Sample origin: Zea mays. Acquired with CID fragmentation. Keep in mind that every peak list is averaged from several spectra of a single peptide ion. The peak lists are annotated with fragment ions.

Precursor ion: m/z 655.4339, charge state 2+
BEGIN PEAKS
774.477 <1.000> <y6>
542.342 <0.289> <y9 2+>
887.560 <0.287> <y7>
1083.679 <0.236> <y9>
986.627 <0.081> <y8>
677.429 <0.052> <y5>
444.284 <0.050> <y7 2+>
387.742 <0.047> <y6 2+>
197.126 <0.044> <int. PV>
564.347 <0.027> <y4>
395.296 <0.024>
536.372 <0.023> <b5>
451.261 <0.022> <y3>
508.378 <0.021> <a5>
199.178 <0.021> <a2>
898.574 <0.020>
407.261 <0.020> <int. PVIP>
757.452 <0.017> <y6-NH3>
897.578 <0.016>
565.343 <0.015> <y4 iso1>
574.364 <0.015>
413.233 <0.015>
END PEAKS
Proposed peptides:
* LLPVIPLIIYR	confident, 99%
PTMs: none
Molecular formula: C66H112N14O13
Order not fixed by the main ion series: I9-R11